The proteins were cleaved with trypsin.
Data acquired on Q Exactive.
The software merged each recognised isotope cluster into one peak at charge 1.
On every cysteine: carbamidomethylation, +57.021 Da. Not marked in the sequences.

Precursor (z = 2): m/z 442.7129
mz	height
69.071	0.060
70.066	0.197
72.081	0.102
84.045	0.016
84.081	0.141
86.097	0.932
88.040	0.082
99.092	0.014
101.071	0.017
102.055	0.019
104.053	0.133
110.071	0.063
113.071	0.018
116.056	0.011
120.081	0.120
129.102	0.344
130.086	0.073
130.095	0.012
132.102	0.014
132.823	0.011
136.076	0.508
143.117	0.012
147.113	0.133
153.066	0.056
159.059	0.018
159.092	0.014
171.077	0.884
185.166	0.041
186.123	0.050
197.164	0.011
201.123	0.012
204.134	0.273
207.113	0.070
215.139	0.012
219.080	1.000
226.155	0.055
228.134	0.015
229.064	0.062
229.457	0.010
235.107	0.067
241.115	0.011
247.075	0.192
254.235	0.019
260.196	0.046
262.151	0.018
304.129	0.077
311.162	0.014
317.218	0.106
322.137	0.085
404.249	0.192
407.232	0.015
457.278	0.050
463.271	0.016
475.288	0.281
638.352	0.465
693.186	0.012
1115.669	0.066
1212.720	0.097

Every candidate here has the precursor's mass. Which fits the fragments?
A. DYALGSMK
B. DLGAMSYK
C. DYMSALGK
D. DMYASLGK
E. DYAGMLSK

Option D: DMYASLGK. The b and y ions that match come to 1 for A, 1 for B, 4 for C, 7 for D and 1 for E.

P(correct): 99%
Fragment matches:
147.113	y1
204.134	y2
317.218	y3
404.249	y4
475.288	y5
638.352	y6
247.075	b2
129.102	y1-H2O
130.086	y1-NH3
186.123	y2-H2O
457.278	y5-H2O
311.162	y6-NH3^2+
229.064	b2-H2O
88.040	a1
219.080	a2
201.123	internal SL
207.113	internal YA-CO
235.107	internal YA
304.129	internal YAS-H2O
322.137	internal YAS
84.081	immonium K-NH3
86.097	immonium L/I
104.053	immonium M
136.076	immonium Y